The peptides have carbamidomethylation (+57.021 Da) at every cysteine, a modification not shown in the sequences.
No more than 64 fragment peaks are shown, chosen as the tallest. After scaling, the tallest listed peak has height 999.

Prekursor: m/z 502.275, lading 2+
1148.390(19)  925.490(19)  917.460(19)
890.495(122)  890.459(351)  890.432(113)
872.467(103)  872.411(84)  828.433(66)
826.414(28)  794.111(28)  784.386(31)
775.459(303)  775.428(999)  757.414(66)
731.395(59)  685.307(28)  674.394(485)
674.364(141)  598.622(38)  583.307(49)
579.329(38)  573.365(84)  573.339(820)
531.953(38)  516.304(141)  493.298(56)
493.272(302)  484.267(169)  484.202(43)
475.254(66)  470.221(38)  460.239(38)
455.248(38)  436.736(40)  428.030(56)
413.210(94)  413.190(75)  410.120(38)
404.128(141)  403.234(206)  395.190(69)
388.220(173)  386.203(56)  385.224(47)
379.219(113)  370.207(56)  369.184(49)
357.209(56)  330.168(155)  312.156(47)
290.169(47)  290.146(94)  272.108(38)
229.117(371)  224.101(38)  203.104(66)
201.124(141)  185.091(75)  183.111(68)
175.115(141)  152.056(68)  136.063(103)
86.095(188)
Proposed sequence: LDTTGLIDR
Confidence: almost certain, 99%
Backbone bonds with an ion: 8 of 8
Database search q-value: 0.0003
From protein: 3-oxoacyl-[acyl-carrier-protein] synthase 1 (fabB, P0A953)
Residues: 54-62
Explained peaks: imm. L/I = 86.095 | y1 = 175.115 | internal TT-H2O = 185.091 | a2 = 201.124 | internal TT = 203.104 | b2 = 229.117 | y2 = 290.146 | b3-H2O = 312.156 | b3 = 330.168 | y7-H2O++ = 379.219 | y3-H2O = 385.224 | y3-NH3 = 386.203 | y7++ = 388.220 | y3 = 403.234 | b4-H2O = 413.210 | b5-H2O = 470.221 | precursor-H2O++ = 493.272 | y4 = 516.304 | y5 = 573.339 | b6-H2O = 583.307 | y6 = 674.394 | y7-H2O = 757.414 | y7 = 775.428 | y8 = 890.459

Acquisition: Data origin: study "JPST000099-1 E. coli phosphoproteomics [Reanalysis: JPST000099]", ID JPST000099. Origin (species): Escherichia coli. Sample details: extract: phosphopeptide enrichment. Proteins were digested with trypsin. MS used: TripleTOF 5600.